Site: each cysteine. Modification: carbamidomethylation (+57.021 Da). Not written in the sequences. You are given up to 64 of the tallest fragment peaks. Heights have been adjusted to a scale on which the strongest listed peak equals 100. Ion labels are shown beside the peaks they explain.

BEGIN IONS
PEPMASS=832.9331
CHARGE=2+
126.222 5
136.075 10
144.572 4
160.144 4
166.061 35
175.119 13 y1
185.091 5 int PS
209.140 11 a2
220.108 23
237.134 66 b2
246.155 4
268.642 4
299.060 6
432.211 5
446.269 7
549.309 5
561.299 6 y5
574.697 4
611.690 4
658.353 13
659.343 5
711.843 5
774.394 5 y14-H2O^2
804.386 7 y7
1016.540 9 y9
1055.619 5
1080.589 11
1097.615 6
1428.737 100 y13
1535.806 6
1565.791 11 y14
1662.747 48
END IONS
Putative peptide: VHPSVEVIQDSGELR
Confidence: 90%
Molecular formula: C71H117N21O25
Theoretical neutral mass: 1663.8529 Da
Mass error: -0.8 ppm
Matched intensity: 52%
Source protein: Large ribosomal subunit protein uL6 (rplF, Q9HWF0)
Position in protein: 37-51
Measured neutral mass: 1663.852 Da
Order not fixed by the main ion series: P3-E6, V7-I8, Q9-D10, S11-L14

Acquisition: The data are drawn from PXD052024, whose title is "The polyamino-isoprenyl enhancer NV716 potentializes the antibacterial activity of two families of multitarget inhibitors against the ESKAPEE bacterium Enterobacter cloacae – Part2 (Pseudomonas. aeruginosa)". Organism of origin: Pseudomonas aeruginosa BWHPSA046. Recorded for this sample: strain: PAO1; material: total cell lysate; extract: streptavidin enrichment of desthiobiotin-clicked proteins. Proteolytic enzyme: trypsin. Acquisition was done on Q Exactive Plus. Where isotope peaks gave a fragment's charge, it was converted to its singly charged m/z.